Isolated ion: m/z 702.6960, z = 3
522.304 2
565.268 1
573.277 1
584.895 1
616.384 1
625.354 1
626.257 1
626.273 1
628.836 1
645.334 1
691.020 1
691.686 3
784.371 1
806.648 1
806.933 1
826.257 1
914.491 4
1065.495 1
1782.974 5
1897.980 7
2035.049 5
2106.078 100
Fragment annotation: 914.491 = y8; 628.836 = y11^2 +VDK; 806.933 = y15^2; 1782.974 = y17 +GL; 1897.980 = y18 +D; 2035.049 = y19 +H; 565.268 = b6; 645.334 = b13^2; 2106.078 = parent
Assignment: AHDGLAAVDVDKPSDLDLVR
Confidence: probable
Modifications: none
Formula: C90H148N26O32
Calculated mass: 2105.0753 Da
Precursor mass error: -4.3 ppm
Explained intensity: 88%
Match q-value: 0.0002

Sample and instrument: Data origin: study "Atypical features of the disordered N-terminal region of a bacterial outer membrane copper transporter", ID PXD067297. Origin (species): Caulobacter vibrioides NA1000. The enzyme used for digestion was trypsin. Spectra were acquired on timsTOF Pro.